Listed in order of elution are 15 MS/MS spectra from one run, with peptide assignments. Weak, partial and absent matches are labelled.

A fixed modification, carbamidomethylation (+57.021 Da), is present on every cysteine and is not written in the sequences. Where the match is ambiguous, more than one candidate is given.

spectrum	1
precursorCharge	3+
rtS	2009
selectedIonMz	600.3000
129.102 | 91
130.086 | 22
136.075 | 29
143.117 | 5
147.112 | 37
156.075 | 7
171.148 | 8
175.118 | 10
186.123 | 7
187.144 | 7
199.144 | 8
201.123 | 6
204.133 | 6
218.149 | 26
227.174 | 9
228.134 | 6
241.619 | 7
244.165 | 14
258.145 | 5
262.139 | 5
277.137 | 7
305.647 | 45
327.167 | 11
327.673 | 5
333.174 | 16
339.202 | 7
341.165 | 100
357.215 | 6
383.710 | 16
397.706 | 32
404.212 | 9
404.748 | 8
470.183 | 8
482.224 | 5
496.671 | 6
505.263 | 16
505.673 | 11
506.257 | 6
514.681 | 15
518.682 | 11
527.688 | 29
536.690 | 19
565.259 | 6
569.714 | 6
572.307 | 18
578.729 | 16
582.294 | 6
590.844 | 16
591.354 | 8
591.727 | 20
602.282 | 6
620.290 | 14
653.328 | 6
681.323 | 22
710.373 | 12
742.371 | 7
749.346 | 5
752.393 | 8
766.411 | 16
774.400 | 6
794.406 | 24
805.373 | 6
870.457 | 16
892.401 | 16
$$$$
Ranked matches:
#1 RMGHAGALISGGADTADAK | confident, 99%
Formula: C73H123N25O26S; Theoretical neutral mass: 1797.8792 Da; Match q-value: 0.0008
Matched peaks: 147.112 is y1, 218.149 is y2, 333.174 is y3, 404.212 is y4, 505.263 is y5, 620.290 is y6, 805.373 is y9, 892.401 is y10, 482.224 is b4, 241.619 is b4++, 277.137 is b5++, 305.647 is b6++, 681.323 is b7, 341.165 is b7++, 794.406 is b8, 397.706 is b8++, 129.102 is y1-H2O, 130.086 is y1-NH3, 201.123 is y2-NH3, 602.282 is y6-H2O, 653.328 is a7, 766.411 is a8, 227.174 is int. LI, 258.145 is int. ISG

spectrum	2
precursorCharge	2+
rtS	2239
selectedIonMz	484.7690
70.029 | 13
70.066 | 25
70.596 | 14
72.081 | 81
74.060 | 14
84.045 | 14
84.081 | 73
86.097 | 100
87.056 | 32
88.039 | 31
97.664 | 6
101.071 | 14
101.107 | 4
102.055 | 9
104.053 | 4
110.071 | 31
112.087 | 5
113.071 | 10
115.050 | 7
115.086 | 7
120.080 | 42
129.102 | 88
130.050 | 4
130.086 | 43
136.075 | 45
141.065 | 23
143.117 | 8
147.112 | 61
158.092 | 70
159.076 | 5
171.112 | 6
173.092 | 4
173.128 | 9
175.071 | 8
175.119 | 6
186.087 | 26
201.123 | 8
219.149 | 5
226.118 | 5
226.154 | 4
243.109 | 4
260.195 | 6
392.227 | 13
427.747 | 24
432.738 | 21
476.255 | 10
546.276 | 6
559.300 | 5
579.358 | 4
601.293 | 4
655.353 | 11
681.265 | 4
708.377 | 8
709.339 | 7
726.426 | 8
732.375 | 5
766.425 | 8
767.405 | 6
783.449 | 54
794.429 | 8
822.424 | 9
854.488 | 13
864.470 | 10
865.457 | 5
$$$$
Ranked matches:
#1 NAKKEHGGK | possible, 55%
Matched peaks: 147.112 is y1, 655.353 is y6, 783.449 is y7, 392.227 is y7++, 854.488 is y8, 427.747 is y8++, 186.087 is b2, 708.377 is b6, 822.424 is b8, 129.102 is y1-H2O, 130.086 is y1-NH3, 766.425 is y7-NH3, 87.056 is a1, 158.092 is a2, 794.429 is a8, 476.255 is p-NH3++, 84.045 is Imm-E-H2O, 84.081 is Imm-K-NH3, 101.107 is Imm-K, 102.055 is Imm-E, 110.071 is Imm-H

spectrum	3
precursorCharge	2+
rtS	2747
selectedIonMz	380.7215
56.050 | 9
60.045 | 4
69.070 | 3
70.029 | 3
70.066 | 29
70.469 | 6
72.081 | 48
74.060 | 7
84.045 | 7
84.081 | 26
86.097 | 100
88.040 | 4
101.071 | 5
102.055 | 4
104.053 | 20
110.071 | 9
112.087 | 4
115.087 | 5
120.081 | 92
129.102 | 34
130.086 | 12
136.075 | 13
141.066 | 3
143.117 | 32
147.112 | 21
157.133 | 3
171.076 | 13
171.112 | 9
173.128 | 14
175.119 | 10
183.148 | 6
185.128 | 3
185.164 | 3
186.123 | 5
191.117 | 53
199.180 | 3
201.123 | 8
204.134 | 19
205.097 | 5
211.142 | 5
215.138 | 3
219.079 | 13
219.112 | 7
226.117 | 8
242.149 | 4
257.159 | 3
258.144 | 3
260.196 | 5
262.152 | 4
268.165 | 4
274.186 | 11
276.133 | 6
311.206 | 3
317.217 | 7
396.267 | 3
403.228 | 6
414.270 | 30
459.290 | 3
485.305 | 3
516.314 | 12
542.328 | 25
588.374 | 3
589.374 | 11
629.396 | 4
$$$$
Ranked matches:
#1 AFGAPIGK | probable, 95%
Formula: C36H57N9O9; Theoretical neutral mass: 759.4279 Da; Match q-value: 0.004
Matched peaks: 147.112 is y1, 204.134 is y2, 317.217 is y3, 414.270 is y4, 485.305 is y5, 542.328 is y6, 219.112 is b2, 276.133 is b3, 129.102 is y1-H2O, 130.086 is y1-NH3, 186.123 is y2-H2O, 191.117 is a2, 143.117 is int. IG-CO, 171.112 is int. IG, 183.148 is int. PI-CO, 205.097 is int. FG, 211.142 is int. PI, 226.117 is int. GAP, 268.165 is int. PIG, 70.066 is Imm-P, 84.081 is Imm-K-NH3, 86.097 is Imm-L/I, 120.081 is Imm-F

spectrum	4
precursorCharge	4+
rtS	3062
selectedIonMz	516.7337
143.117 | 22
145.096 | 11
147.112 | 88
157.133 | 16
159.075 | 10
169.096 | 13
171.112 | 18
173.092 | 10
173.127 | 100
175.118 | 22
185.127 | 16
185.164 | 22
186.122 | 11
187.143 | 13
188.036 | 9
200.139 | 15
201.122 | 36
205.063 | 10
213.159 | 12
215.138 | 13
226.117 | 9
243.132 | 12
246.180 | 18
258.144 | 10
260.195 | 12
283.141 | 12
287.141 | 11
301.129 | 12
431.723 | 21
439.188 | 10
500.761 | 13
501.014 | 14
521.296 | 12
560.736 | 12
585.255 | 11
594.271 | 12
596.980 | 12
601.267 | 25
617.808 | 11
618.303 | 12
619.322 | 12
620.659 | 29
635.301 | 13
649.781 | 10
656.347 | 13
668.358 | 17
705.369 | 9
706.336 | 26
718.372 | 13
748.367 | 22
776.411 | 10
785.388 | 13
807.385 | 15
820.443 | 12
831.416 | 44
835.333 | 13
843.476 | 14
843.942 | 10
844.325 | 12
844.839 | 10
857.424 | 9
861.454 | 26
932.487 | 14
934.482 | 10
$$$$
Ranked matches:
#1 DGKYHFEGGEHTAEEMVK | probable, 90%
Formula: C89H130N24O31S; Theoretical neutral mass: 2062.9055 Da; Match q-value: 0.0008
Matched peaks: 147.112 is y1, 246.180 is y2, 635.301 is y5, 706.336 is y6, 807.385 is y7, 594.271 is y11++, 601.267 is b5, 439.188 is b7++, 560.736 is b10++, 585.255 is y11-H2O++, 649.781 is y12-H2O++, 283.141 is b3-H2O, 835.333 is b15-H2O++

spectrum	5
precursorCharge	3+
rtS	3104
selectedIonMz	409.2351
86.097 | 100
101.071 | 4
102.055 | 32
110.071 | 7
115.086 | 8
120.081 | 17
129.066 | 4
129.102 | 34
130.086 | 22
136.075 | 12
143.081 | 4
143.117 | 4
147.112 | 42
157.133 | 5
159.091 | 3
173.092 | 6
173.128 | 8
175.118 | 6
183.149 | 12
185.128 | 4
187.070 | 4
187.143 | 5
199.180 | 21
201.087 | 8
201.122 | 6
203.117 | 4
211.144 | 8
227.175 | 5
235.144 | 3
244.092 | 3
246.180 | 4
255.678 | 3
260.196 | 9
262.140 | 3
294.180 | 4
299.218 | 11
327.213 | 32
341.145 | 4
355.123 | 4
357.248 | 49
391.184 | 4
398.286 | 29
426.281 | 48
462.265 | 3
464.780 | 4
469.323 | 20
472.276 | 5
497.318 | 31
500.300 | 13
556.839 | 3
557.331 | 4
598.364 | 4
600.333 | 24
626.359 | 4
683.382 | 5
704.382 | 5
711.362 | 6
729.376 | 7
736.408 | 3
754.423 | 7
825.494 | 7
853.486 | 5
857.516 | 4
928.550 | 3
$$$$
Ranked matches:
#1 RGLVAEGADPLK | confident, 99%
Formula: C53H92N16O17; Theoretical neutral mass: 1224.6826 Da; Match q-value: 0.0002
Matched peaks: 147.112 is y1, 260.196 is y2, 357.248 is y3, 472.276 is y4, 600.333 is y6, 729.376 is y7, 327.213 is b3, 426.281 is b4, 497.318 is b5, 626.359 is b6, 683.382 is b7, 754.423 is b8, 129.102 is y1-H2O, 130.086 is y1-NH3, 711.362 is y7-H2O, 736.408 is b8-H2O, 299.218 is a3, 398.286 is a4, 469.323 is a5, 598.364 is a6, 101.071 is int. GA-CO, 129.066 is int. GA, 173.092 is int. AE-CO, 183.149 is int. PL-CO, 187.070 is int. EG, 201.087 is int. AE, 211.144 is int. PL, 244.092 is int. GAD, 341.145 is int. GADP, 86.097 is Imm-L/I, 102.055 is Imm-E

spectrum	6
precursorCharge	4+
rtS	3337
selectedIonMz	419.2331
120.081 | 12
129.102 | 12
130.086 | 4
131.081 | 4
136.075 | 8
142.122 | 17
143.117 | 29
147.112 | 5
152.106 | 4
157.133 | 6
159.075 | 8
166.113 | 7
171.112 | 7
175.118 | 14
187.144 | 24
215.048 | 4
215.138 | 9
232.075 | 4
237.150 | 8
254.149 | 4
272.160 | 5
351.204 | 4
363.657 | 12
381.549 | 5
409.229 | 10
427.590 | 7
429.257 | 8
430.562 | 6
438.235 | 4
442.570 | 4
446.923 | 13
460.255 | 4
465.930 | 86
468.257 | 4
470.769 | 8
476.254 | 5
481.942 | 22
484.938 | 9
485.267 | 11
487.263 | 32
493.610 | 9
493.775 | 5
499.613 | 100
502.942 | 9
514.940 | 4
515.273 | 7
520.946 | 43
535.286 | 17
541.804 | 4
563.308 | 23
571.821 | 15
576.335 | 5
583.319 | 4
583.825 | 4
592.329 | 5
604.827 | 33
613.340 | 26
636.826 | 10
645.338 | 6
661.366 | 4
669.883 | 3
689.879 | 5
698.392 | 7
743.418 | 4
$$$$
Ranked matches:
#1 ITGLM(ox)GVERVERAAR | confident, 99%
Formula: C69H124N24O22S; Theoretical neutral mass: 1672.9043 Da; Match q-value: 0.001
Matched peaks: 175.118 is y1, 237.150 is y4++, 351.204 is y6++, 429.257 is y7++, 493.775 is y8++, 571.821 is y10++, 381.549 is y10+++, 645.338 is y11++, 430.562 is y11+++, 468.257 is y12+++, 520.946 is y14+++, 215.138 is b2, 272.160 is b3, 487.263 is b9++, 485.267 is y8-NH3++, 563.308 is y10-NH3++, 613.340 is y11-CH4SO++, 636.826 is y11-NH3++, 254.149 is b3-H2O, 187.144 is a2

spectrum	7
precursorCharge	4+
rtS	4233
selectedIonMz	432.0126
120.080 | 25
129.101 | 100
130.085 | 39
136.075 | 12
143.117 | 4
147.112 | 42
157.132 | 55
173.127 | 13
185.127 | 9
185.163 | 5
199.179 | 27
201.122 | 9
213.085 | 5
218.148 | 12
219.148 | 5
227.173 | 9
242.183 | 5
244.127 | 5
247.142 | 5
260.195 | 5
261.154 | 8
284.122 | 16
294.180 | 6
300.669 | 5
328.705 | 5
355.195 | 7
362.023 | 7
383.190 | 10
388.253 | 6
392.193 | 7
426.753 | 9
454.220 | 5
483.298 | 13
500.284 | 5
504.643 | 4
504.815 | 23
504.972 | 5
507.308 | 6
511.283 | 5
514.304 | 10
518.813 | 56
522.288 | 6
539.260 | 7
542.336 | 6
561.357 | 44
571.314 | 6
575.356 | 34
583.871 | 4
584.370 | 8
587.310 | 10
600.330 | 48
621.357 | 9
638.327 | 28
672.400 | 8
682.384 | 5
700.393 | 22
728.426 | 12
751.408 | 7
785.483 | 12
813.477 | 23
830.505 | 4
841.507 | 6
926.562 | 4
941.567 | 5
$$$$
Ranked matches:
#1 ALERTLSIIKPDAVAK | confident, 99%
Formula: C77H137N21O23; Theoretical neutral mass: 1724.0196 Da; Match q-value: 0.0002
Matched peaks: 147.112 is y1, 218.148 is y2, 388.253 is y4, 600.330 is y6, 300.669 is y6++, 728.426 is y7, 841.507 is y8, 514.304 is y14+++, 185.127 is b2, 571.314 is b5, 129.101 is y1-H2O, 130.085 is y1-NH3, 201.122 is y2-NH3, 157.132 is a2, 284.122 is int. PDA, 383.190 is int. PDAV

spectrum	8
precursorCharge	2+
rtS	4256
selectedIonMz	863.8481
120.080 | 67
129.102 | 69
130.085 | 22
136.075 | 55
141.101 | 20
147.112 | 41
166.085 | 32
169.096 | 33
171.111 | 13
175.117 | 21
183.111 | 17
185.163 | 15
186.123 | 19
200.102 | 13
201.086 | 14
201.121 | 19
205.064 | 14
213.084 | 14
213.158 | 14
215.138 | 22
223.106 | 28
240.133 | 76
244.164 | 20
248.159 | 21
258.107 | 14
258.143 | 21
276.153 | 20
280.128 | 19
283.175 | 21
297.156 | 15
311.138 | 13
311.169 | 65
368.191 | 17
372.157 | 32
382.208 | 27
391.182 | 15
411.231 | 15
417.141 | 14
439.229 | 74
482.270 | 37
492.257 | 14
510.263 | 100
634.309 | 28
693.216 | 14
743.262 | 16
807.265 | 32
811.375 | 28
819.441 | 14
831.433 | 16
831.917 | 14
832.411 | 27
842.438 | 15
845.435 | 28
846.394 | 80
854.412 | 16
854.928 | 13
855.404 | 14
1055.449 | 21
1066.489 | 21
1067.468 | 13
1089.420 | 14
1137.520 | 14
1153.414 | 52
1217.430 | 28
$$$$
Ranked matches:
#1 APAAAGAPGM(ox)DEMGGM(ox)GGF | possible, 50%
#2 APAAAGAPGM(ox)DEM(ox)GGMGGF | possible, 45%
Matched peaks for the leading candidate: 166.085 is y1, 223.106 is y2, 280.128 is y3, 1217.430 is y12, 169.096 is b2, 240.133 is b3, 311.169 is b4, 382.208 is b5, 439.229 is b6, 510.263 is b7, 811.375 is b10, 1055.449 is b12, 492.257 is b7-H2O, 141.101 is a2, 283.175 is a4, 411.231 is a6, 482.270 is a7, 200.102 is int. AAG, 297.156 is int. AGAP, 368.191 is int. PAAAG, 417.141 is int. PGM(ox)D, 120.080 is Imm-F

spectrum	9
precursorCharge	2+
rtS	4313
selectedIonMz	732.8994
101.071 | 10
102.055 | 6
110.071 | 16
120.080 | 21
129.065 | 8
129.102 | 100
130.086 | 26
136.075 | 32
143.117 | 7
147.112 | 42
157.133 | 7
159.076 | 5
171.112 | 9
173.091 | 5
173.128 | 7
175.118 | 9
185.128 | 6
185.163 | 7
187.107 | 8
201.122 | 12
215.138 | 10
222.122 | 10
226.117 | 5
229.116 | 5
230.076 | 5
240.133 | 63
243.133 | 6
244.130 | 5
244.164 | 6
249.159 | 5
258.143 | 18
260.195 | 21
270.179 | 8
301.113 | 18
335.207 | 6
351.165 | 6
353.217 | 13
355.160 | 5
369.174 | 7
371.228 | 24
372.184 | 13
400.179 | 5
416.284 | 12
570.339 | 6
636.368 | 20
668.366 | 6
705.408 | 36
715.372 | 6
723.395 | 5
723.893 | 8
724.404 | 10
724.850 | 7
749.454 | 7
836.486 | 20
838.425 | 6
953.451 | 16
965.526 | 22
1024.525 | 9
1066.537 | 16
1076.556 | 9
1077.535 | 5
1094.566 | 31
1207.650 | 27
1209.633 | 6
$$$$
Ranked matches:
#1 EKIEESLGYGVIK | confident, 99%
Formula: C66H109N15O22; Theoretical neutral mass: 1463.7872 Da; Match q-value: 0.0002
Matched peaks: 147.112 is y1, 260.195 is y2, 416.284 is y4, 636.368 is y6, 749.454 is y7, 836.486 is y8, 965.526 is y9, 1094.566 is y10, 1207.650 is y11, 258.143 is b2, 371.228 is b3, 129.102 is y1-H2O, 130.086 is y1-NH3, 1076.556 is y10-H2O, 1077.535 is y10-NH3, 240.133 is b2-H2O, 353.217 is b3-H2O, 102.055 is a1, 723.893 is p-H2O++, 143.117 is int. LG-CO, 171.112 is int. LG, 173.128 is int. SL-CO, 201.122 is int. SL, 215.138 is int. IE-CO, 243.133 is int. IE, 270.179 is int. GVI, 136.075 is Imm-Y

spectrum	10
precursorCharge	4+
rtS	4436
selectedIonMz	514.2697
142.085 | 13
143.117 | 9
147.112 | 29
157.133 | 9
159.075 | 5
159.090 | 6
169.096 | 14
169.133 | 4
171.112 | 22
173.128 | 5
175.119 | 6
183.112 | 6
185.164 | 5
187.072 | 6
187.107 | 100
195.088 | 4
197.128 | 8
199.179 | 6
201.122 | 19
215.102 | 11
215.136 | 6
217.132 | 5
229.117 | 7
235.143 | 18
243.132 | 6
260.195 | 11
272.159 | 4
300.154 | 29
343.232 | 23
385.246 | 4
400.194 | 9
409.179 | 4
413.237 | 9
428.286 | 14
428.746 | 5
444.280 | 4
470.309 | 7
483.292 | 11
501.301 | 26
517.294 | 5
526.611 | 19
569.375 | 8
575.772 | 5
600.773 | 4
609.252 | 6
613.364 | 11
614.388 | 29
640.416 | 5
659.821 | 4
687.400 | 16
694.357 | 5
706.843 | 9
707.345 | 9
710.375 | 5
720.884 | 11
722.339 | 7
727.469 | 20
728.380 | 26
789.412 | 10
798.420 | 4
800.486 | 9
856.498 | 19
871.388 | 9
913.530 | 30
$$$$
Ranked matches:
#1 DVYVHGVDEALKDANPAIK | confident, 99%
Formula: C91H144N24O30; Theoretical neutral mass: 2053.0480 Da; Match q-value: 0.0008
Matched peaks: 147.112 is y1, 260.195 is y2, 428.286 is y4, 613.364 is y6, 428.746 is y8++, 720.884 is y14++, 789.412 is y15++, 526.611 is y15+++, 215.102 is b2, 710.375 is y7-H2O, 187.107 is a2, 400.194 is int. YVH, 409.179 is int. HGVD

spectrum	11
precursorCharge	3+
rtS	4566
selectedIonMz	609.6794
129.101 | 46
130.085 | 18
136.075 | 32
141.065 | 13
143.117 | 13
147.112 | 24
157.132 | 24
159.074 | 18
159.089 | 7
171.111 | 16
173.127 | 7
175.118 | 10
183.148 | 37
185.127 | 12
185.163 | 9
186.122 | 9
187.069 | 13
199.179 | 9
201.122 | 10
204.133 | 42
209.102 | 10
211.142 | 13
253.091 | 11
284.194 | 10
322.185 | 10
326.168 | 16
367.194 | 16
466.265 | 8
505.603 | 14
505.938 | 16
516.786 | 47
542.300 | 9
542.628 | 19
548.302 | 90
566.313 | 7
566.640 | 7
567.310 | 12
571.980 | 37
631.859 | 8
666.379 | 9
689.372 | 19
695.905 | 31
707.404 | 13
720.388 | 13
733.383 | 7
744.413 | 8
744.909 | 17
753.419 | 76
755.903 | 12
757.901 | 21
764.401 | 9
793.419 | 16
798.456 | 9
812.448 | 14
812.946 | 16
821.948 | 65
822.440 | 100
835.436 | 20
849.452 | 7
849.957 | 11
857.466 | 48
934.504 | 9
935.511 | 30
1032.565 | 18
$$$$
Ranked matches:
#1 IAHDVVRSAYRIIEGK | probable, 90%
Formula: C81H135N25O23; Theoretical neutral mass: 1826.0163 Da; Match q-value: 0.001
Matched peaks: 147.112 is y1, 204.133 is y2, 695.905 is y12++, 753.419 is y13++, 821.948 is y14++, 548.302 is y14+++, 857.466 is y15++, 571.980 is y15+++, 185.127 is b2, 322.185 is b3, 812.448 is b14++, 129.101 is y1-H2O, 130.085 is y1-NH3, 186.122 is y2-H2O, 466.265 is y8-H2O++, 744.413 is y13-H2O++, 744.909 is y13-NH3++, 812.946 is y14-H2O++, 157.132 is a2, 136.075 is Imm-Y

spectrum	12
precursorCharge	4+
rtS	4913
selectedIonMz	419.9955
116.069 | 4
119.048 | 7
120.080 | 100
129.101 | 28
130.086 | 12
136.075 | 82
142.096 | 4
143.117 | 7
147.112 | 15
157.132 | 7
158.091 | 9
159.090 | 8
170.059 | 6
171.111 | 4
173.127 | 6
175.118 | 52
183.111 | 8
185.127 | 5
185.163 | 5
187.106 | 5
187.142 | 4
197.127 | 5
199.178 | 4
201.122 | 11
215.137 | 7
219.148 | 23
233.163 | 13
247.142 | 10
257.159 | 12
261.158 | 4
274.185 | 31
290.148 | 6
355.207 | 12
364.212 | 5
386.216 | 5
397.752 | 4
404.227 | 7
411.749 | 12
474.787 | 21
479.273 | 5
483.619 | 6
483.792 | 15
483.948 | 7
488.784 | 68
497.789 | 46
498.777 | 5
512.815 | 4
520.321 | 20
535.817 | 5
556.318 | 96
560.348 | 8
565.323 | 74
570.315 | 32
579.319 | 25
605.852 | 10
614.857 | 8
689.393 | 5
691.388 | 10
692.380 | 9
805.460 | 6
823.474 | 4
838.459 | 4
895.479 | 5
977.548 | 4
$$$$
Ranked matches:
#1 EVSRVRIPGYVFVR | probable, 90%
Formula: C77H125N23O19; Theoretical neutral mass: 1675.9522 Da; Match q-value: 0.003
Matched peaks: 175.118 is y1, 274.185 is y2, 520.321 is y4, 483.619 is y12+++, 364.212 is b6++, 497.789 is b9++, 579.319 is b10++, 158.091 is y1-NH3, 257.159 is y2-NH3, 404.227 is y3-NH3, 355.207 is b6-H2O++, 823.474 is b7-NH3, 411.749 is b7-H2O++, 977.548 is b9-NH3, 488.784 is b9-H2O++, 570.315 is b10-H2O++, 201.122 is a2, 187.106 is int. VS, 219.148 is int. VF-CO, 247.142 is int. VF, 120.080 is Imm-F, 136.075 is Imm-Y

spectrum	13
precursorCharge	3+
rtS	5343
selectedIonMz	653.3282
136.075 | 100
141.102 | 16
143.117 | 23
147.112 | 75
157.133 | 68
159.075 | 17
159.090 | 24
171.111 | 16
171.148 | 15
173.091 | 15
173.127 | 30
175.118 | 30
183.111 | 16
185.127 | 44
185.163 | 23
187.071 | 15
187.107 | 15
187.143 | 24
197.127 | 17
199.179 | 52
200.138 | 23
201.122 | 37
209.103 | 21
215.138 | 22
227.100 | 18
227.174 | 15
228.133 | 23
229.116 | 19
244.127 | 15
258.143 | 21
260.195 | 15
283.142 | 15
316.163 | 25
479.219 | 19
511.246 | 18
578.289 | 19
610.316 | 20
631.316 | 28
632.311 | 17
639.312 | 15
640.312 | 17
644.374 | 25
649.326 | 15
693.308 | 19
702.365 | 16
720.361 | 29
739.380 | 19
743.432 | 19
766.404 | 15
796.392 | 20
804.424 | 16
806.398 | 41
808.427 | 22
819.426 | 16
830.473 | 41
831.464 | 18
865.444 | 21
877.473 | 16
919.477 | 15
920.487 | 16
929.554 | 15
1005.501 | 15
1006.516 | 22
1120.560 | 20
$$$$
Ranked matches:
#1 HAPEITAVTNQWVNSYK | confident, 99%
Formula: C88H132N24O27; Theoretical neutral mass: 1956.9694 Da; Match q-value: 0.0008
Matched peaks: 147.112 is y1, 511.246 is y4, 610.316 is y5, 796.392 is y6, 209.103 is b2, 649.326 is b6, 720.361 is b7, 819.426 is b8, 920.487 is b9, 631.316 is b6-H2O, 316.163 is b6-H2O++, 136.075 is Imm-Y, 159.090 is Imm-W

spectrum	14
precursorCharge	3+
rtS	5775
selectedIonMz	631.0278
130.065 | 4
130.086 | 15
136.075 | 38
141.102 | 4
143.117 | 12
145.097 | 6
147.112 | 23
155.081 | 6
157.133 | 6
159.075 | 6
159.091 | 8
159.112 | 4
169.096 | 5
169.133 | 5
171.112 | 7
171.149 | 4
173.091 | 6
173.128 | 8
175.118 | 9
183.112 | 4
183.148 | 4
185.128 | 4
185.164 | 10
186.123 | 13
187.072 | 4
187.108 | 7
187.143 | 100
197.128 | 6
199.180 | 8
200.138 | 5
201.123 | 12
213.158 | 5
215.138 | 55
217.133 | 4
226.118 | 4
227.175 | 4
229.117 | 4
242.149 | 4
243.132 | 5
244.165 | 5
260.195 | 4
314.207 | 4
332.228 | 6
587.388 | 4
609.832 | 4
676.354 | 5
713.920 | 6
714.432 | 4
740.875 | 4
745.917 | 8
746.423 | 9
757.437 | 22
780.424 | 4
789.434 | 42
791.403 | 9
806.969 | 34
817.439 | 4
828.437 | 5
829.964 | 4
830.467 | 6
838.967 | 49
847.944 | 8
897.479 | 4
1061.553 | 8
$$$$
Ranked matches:
#1 TLVSSSM(ox)IDRVVAALGKK | probable, 90%
Formula: C81H147N23O26S; Theoretical neutral mass: 1890.0608 Da; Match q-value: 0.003
Matched peaks: 147.112 is y1, 332.228 is y3, 587.388 is y6, 745.917 is y14++, 789.434 is y15++, 838.967 is y16++, 215.138 is b2, 314.207 is b3, 780.424 is b15++, 130.086 is y1-NH3, 713.920 is y14-CH4SO++, 757.437 is y15-CH4SO++, 806.969 is y16-CH4SO++, 829.964 is y16-H2O++, 197.128 is b2-H2O, 187.143 is a2, 143.117 is int. VA-CO, 157.133 is int. AL-CO, 159.112 is int. VS-CO, 169.096 is int. VS-H2O, 171.112 is int. VA, 185.128 is int. AL, 185.164 is int. LV-CO, 186.123 is int. GK, 187.108 is int. VS, 201.123 is int. ID-CO, 213.158 is int. LV, 229.117 is int. ID, 242.149 is int. VAA, 746.423 is y14++ isotope, 830.467 is y16-H2O++ isotope

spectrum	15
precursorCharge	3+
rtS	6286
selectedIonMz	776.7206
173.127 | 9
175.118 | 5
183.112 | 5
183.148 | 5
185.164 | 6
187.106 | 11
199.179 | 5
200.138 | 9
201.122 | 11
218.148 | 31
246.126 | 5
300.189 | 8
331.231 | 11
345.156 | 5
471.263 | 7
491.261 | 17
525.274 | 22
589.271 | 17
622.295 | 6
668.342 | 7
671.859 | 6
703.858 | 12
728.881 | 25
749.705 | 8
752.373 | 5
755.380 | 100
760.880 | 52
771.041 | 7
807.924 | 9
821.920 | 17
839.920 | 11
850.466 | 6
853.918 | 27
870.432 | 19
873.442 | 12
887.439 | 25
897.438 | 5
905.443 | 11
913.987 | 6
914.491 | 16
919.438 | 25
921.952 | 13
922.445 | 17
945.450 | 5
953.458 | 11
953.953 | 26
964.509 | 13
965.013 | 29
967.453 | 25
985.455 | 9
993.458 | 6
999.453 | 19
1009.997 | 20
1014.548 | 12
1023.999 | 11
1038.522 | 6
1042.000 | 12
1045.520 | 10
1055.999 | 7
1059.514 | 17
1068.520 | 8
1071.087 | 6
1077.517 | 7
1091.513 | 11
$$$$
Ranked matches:
#1 RLGM(ox)DGYRGISLANWMCLAK | probable, 90%
Formula: C100H162N30O28S3; Theoretical neutral mass: 2327.1337 Da; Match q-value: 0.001
Matched peaks: 218.148 is y2, 331.231 is y3, 491.261 is y4, 622.295 is y5, 993.458 is y8, 870.432 is y15++, 589.271 is b5, 668.342 is b12++, 703.858 is b13++, 760.880 is b14++, 853.918 is b15++, 919.438 is b16++, 999.453 is b17++, 1055.999 is b18++, 1091.513 is b19++, 200.138 is y2-H2O, 201.122 is y2-NH3, 1077.517 is y19-H2O++, 525.274 is b5-CH4SO, 752.373 is b14-NH3++, 755.380 is p-CH4SO+++, 771.041 is p-NH3+++, 345.156 is int. CLA

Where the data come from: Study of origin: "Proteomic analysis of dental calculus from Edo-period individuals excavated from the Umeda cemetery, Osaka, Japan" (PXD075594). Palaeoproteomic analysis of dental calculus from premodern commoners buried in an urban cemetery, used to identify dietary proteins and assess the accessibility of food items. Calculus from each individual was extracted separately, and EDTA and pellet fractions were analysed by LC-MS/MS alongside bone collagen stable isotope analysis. The sample: organism: Homo sapiens; material: dental calculus (archaeological). Protein digestion was performed with trypsin. How were the spectra acquired? On Q Exactive Plus, using HCD.